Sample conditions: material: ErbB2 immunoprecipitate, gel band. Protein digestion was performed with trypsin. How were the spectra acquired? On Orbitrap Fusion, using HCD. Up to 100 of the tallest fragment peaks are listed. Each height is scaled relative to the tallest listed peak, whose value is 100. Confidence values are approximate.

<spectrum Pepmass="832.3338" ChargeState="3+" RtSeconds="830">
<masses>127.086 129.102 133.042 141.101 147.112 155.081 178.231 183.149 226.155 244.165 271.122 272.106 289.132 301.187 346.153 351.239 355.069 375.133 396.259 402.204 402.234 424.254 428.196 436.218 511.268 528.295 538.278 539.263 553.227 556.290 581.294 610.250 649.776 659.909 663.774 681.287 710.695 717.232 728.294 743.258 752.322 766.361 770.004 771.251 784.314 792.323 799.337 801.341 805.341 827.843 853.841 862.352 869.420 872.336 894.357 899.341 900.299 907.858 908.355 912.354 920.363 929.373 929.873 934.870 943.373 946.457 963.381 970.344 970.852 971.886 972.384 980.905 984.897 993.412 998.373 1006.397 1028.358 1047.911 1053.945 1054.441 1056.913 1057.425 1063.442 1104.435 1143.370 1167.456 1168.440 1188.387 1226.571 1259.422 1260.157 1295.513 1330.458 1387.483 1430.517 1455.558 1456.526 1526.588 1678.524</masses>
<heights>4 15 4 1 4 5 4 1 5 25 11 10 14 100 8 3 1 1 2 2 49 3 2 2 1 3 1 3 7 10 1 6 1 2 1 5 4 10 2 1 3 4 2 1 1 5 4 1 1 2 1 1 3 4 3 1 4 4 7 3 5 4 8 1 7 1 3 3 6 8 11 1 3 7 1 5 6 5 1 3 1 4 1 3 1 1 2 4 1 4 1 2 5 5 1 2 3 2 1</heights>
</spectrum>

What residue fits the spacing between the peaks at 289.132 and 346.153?
For a gap of 57.021, the match is glycine (G), with residue mass 57.021.

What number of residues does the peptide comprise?
Peptide length = 22 residues.

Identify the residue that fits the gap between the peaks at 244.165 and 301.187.
Measured gap 57.022 versus residue mass 57.021: a match to glycine (G).

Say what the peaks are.
127.086 is int(GP-CO), 129.102 is y1-H2O, 133.042 is a1, 147.112 is y1, 155.081 is int(GP), 226.155 is y2-H2O, 244.165 is y2, 271.122 is b2-H2O, 272.106 is b2-NH3, 289.132 is b2, 301.187 is y3, 346.153 is b3, 396.259 is int(KGPL), 402.234 is y4, 528.295 is a5, 538.278 is b5-H2O, 539.263 is b5-NH3, 553.227 is y5, 556.290 is b5, 610.250 is y6, 663.774 is b11^2+, 681.287 is y7, 728.294 is b12^2+, 752.322 is y8, 771.251 is int(PTDC[+57.0215]C[+57.0215]H), 792.323 is b13^2+, 869.420 is b8, 872.336 is b14^2+, 899.341 is b15-NH3^2+, 907.858 is b15^2+, 908.355 is b15^2+ M+1, 912.354 is y9, 943.373 is b16^2+, 963.381 is b17-NH3^2+, 971.886 is b17^2+, 972.384 is b17^2+ M+1

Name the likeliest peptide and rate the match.
C[+57.0215]KGPLPTDC[+57.0215]C[+57.0215]HEQC[+57.0215]AAGC[+47.9847]TGPK
Confidence: 0.90
Alternatives: n/a

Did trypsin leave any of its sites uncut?
Missed sites: 1, after K2.